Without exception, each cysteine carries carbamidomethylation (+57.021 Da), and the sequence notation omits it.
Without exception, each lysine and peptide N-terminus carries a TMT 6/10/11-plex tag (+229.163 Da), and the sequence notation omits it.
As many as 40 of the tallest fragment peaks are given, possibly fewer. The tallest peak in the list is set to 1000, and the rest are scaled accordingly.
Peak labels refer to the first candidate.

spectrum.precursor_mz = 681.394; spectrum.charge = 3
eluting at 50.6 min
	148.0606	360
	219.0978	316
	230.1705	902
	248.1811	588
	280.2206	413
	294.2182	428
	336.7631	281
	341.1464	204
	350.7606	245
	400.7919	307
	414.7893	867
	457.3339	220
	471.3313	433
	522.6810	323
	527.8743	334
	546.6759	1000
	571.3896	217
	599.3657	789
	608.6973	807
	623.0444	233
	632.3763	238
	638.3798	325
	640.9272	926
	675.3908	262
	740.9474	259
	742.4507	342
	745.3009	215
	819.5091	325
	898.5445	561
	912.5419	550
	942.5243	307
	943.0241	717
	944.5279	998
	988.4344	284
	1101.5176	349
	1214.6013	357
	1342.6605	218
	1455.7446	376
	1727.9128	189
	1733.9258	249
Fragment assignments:
| m/z | ion |
|---|---|
| 148.0606 | y1 |
| 219.0978 | y2 |
| 230.1705 | whole tag |
| 294.2182 | b1^2+ |
| 341.1464 | internal PQD |
| 350.7606 | b2^2+ |
| 414.7893 | b3^2+ |
| 471.3313 | b4^2+ |
| 527.8743 | b5^2+ |
| 571.3896 | b6^2+ |
| 640.9272 | b7-17^2+ |
| 675.3908 | parent-18^3+ |
| 745.3009 | y7 |
| 819.5091 | b10^2+ |
| 912.5419 | b12^2+ |
| 988.4344 | y9 |
| 1101.5176 | y10 |
| 1214.6013 | y11 |
| 1342.6605 | y12 |
| 1455.7446 | y13 |
Likeliest peptide: KLQLLSRPQDGEAE
Chance of being right: 0.99
Also possible: nothing close
Mods: only the fixed ones
Elemental formula: C83[13C]8H154N22[15N]2O28
Bonds covered: 10 of 13
Protein: Nurim (Nrm, G3HQQ1)
Location: 249-262
Species: Cricetulus griseus
Observed mass: 2041.160 Da
Order taken from the database: P8-D10, G11-E12

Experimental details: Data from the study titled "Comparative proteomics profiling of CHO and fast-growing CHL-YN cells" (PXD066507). Material from Cricetulus griseus was analysed. RIPA lysis, DTT/iodoacetamide, SP3 cleanup, on-bead trypsin digestion, TMT10plex labelling, pooling, basic reversed-phase fractionation into 24 fractions; nanoLC C18 90 min gradient, Orbitrap Fusion Lumos, data-dependent top-15 HCD MS2. The sample: tmt channels: CHO-K1-IgG cells, CHL-YN-IgG cells, lung tissue (triplicates); fraction: 24. Proteins were cut into peptides with trypsin. Recorded with HCD fragmentation (instrument: Orbitrap Fusion Lumos).